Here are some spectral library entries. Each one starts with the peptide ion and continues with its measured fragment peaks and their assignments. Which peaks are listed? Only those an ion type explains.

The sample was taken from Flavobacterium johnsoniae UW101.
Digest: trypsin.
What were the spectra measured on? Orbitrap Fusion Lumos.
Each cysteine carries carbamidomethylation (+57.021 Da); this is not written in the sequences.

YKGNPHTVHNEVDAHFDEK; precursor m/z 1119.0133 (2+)
209.10 -> I=148 (int(AH))
235.12 -> I=402 (int(PH))
258.14 -> I=263 (y2-H2O+)
276.15 -> I=292 (y2+)
285.13 -> I=127 (int(HF))
292.16 -> I=153 (b2+)
356.17 -> I=133 (int(AHF))
391.18 -> I=326 (y3+)
400.16 -> I=194 (int(HFD))
446.20 -> I=152 (b4-NH3+)
463.23 -> I=348 (b4+)
471.20 -> I=262 (int(DAHF))
529.20 -> I=145 (int(HFDE))
538.25 -> I=874 (y4+)
669.34 -> I=125 (a6+)
675.31 -> I=585 (y5+)
697.34 -> I=336 (b6+)
746.34 -> I=999 (y6+)
780.37 -> I=163 (b7-H2O+)
798.38 -> I=196 (b7+)
850.39 -> I=196 (b15++)
861.37 -> I=322 (y7+)
878.90 -> I=157 (y15-H2O++)
879.43 -> I=147 (b8-H2O+)
887.90 -> I=298 (y15++)
897.45 -> I=380 (b8+)
923.93 -> I=148 (b16++)
960.43 -> I=217 (y8+)
972.93 -> I=166 (b17-NH3++)
973.43 -> I=307 (y17++)
981.44 -> I=301 (b17++)
981.94 -> I=457 (b17++ iso1)
1034.51 -> I=246 (b9+)
1045.96 -> I=123 (b18++)
1046.47 -> I=177 (b18++ iso1)
1089.47 -> I=166 (y9+)
1110.01 -> I=260 (precursor-H2O++)
1110.50 -> I=413 (precursor-NH3++)
1203.51 -> I=365 (y10+)
1277.59 -> I=236 (b11+)
1340.57 -> I=693 (y11+)
1439.64 -> I=302 (y12+)
1474.66 -> I=123 (b13-NH3+)
1491.68 -> I=545 (b13+)
1540.69 -> I=314 (y13+)
1562.72 -> I=322 (b14+)
1699.77 -> I=175 (b15+)
1774.79 -> I=268 (y15+)
ID confidence: 0.99

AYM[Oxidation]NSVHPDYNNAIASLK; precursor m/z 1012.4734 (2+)
207.11 -> I=209 (a2+)
235.11 -> I=162 (b2+)
260.20 -> I=228 (y2+)
262.08 -> I=143 (int(M[Oxidation]N))
300.13 -> I=72 (int(NNA))
318.14 -> I=69 (b3-CH4SO+)
331.11 -> I=76 (int(M[Oxidation]NS-H2O))
347.23 -> I=374 (y3+)
349.12 -> I=64 (int(M[Oxidation]NS))
382.14 -> I=114 (b3+)
400.25 -> I=77 (y4-H2O+)
418.26 -> I=503 (y4+)
425.15 -> I=68 (int(YM[Oxidation]N))
490.19 -> I=99 (int(PDYN))
519.22 -> I=97 (b5-CH4SO+)
531.35 -> I=141 (y5+)
565.20 -> I=132 (b5-H2O+)
583.21 -> I=106 (b5+)
602.38 -> I=112 (y6+)
604.23 -> I=94 (int(PDYNN))
618.28 -> I=64 (b6-CH4SO+)
662.83 -> I=67 (y12-H2O++)
664.27 -> I=64 (b6-H2O+)
671.84 -> I=70 (y12++)
675.27 -> I=263 (int(PDYNNA))
703.28 -> I=98 (b12-NH3++)
711.79 -> I=86 (b12++)
716.42 -> I=87 (y7+)
738.79 -> I=69 (b13-NH3++)
747.30 -> I=153 (b13++)
755.34 -> I=258 (b7-CH4SO+)
791.34 -> I=158 (a7+)
819.34 -> I=238 (b7+)
980.47 -> I=91 (precursor-CH4SO++)
980.97 -> I=124 (precursor-CH4SO++ iso1)
993.53 -> I=182 (y9+)
1031.41 -> I=62 (b9+)
1108.56 -> I=95 (y10+)
1187.59 -> I=62 (y11-H2O+)
1188.59 -> I=131 (y11-NH3+)
1205.61 -> I=999 (y11+)
1244.52 -> I=63 (b11-CH4SO+)
1324.66 -> I=98 (y12-H2O+)
1342.67 -> I=276 (y12+)
1358.57 -> I=92 (b12-CH4SO+)
1359.57 -> I=92 (b12-CH4SO+ iso1)
1429.60 -> I=177 (b13-CH4SO+)
1493.60 -> I=95 (b13+)
1542.69 -> I=73 (b14-CH4SO+)
ID confidence: 0.99

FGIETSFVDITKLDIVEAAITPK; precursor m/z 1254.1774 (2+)
171.11 -> I=88 (int(GI))
205.10 -> I=96 (b2+)
215.14 -> I=66 (int(IT))
226.15 -> I=175 (y2-H2O+)
229.12 -> I=65 (int(DI))
243.13 -> I=67 (int(IE))
244.16 -> I=999 (y2+)
300.15 -> I=119 (int(GIE))
318.18 -> I=212 (b3+)
345.21 -> I=530 (y3+)
357.21 -> I=65 (int(KLD))
362.17 -> I=72 (int(FVD))
419.23 -> I=89 (a4+)
447.22 -> I=165 (b4+)
449.20 -> I=65 (int(SFVD))
458.30 -> I=70 (y4+)
529.33 -> I=138 (y5+)
530.26 -> I=69 (b5-H2O+)
548.27 -> I=82 (b5+)
600.37 -> I=142 (y6+)
617.29 -> I=123 (b6-H2O+)
635.30 -> I=93 (b6+)
712.38 -> I=76 (y7-NH3+)
729.41 -> I=118 (y7+)
764.36 -> I=88 (b7-H2O+)
782.37 -> I=96 (b7+)
783.90 -> I=67 (b14++)
828.47 -> I=100 (y8+)
863.42 -> I=72 (b8-H2O+)
881.44 -> I=66 (b8+)
996.46 -> I=148 (b9+)
1056.59 -> I=194 (y10+)
1297.76 -> I=111 (y12+)
1398.81 -> I=258 (y13+)
1511.89 -> I=89 (y14+)
1566.79 -> I=143 (b14+)
1626.91 -> I=203 (y15+)
1725.98 -> I=99 (y16+)
ID confidence: 0.99